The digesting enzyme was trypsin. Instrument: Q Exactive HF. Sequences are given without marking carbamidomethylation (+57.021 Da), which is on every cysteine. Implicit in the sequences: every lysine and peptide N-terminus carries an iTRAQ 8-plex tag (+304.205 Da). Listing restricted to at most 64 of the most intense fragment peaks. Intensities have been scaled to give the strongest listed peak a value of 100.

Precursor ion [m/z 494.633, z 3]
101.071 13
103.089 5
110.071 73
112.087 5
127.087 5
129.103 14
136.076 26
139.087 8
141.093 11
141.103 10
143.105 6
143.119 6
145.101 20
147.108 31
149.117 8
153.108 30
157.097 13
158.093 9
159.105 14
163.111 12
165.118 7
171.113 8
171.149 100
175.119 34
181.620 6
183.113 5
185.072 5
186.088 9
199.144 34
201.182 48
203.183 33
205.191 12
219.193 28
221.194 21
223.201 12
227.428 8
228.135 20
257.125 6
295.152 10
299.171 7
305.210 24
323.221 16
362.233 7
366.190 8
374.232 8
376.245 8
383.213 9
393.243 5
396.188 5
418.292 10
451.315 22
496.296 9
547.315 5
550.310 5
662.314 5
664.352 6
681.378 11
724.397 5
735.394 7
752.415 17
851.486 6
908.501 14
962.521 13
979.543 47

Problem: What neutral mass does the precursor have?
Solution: 1480.877 Da [(m/z − 1.00728) × 3].

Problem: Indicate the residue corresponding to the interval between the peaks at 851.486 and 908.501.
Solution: Delta = 57.015; match: glycine (G) (residue mass 57.021).

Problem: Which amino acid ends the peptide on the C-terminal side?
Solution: That is arginine (R).

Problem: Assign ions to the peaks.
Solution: 110.07 is immonium H, 112.09 is immonium R-NH3, 158.09 is y(1)-NH3, 175.12 is y(1), 228.14 is VAG internal, 257.13 is ANA internal, 295.15 is y(2)-NH3, 299.17 is NAL internal, 305.21 is cleaved tag, 366.19 is y(3)-NH3, 383.21 is y(3), 496.30 is y(4), 550.31 is y(5)-NH3, 664.35 is y(6)-NH3, 681.38 is y(6), 735.39 is y(7)-NH3, 752.42 is y(7), 851.49 is y(8), 908.50 is y(9), 962.52 is y(10)-NH3, 979.54 is y(10)

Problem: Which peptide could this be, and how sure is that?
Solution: VVAGVANALAHR, firm, 99%

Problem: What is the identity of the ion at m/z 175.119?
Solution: Identity of m/z 175.119: y(1) - the last residue (R), charge 1+.

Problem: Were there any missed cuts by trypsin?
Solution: None.